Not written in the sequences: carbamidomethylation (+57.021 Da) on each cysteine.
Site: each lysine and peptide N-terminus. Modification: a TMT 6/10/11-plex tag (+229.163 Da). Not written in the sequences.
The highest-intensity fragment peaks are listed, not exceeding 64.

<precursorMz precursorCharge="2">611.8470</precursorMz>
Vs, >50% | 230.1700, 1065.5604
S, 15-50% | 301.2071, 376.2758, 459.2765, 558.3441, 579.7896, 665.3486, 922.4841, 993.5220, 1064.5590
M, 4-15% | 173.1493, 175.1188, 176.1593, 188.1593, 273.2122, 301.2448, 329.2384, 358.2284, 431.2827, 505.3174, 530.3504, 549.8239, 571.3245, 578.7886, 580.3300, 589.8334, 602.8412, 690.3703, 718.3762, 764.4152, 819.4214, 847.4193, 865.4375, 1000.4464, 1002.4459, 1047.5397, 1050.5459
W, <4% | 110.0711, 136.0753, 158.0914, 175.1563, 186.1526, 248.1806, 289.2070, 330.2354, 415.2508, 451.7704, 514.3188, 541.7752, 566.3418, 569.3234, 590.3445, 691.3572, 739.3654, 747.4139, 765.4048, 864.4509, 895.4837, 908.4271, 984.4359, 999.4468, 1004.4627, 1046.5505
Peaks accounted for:
376.2758: y1
505.3174: y2
665.3486: y3
764.4152: y4
922.4841: y6
301.2071: b1
358.2284: b2
459.2765: b3
558.3441: b4
718.3762: b5
847.4193: b6
273.2122: a1
330.2354: a2
431.2827: a3
530.3504: a4
819.4214: a6
602.8412: prec-18(2+)
230.1700: whole tag
Sequence: AGTVCEK
Conf.: firm
Molecular formula: C46[13C]8H93N11[15N]2O16S
Precursor error: +0.1 ppm
Intensity explained: 50%
Backbone bonds with an ion: 6 of 6
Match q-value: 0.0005
From protein: Agrin (Agrn, A2ASQ1)
Taxon: Mus musculus
Measured neutral mass: 1221.679 Da
Order taken from the database: none

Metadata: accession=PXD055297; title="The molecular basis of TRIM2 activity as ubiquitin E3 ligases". Organisms in this study: Homo sapiens and Mus musculus. Recorded for this sample: method: TMT isobaric labelling, high pH reversed-phase fractionation, nanoLC-MS/MS DDA; fraction: fraction 10. Protease: trypsin. Tandem mass spectra were obtained by HCD.